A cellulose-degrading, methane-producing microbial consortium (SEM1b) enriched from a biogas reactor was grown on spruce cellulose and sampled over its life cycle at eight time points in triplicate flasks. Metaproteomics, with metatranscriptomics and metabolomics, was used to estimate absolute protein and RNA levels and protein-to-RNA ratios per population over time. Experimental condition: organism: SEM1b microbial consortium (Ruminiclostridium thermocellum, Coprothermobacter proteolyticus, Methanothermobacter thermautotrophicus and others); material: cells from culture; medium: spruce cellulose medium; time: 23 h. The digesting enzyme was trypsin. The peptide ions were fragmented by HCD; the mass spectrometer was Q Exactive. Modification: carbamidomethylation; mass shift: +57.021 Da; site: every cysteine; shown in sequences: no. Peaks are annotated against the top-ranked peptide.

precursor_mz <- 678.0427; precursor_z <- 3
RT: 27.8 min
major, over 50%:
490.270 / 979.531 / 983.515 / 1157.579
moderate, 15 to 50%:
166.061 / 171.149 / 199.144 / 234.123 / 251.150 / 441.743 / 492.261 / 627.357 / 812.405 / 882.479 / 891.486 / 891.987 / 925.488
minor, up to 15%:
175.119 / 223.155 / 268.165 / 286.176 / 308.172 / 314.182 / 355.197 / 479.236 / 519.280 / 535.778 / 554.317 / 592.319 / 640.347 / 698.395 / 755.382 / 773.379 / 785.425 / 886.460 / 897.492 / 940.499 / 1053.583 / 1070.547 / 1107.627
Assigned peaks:
m/z 490.270: y10++
m/z 979.531: y10
m/z 882.479: y9
m/z 251.150: b2
m/z 891.987: b18-H2O++
m/z 441.743: y9++
m/z 891.486: y18++
m/z 812.405: b8
m/z 627.357: y6
m/z 925.488: b9
m/z 785.425: y8
m/z 223.155: a2
m/z 640.347: y19+++
m/z 592.319: b6
m/z 479.236: b5
m/z 1053.583: b10
m/z 554.317: y11++
m/z 175.119: y1
m/z 897.492: a9
m/z 698.395: y7
m/z 308.172: b3
m/z 1107.627: y11
m/z 314.182: y6++
m/z 755.382: b7
Leading candidate: IHGNGLYGLKPPSAPLNAGR
Assignment confidence: high
Modifications: none; Theoretical neutral mass: 2031.1014 Da; Share of listed intensity explained: 59%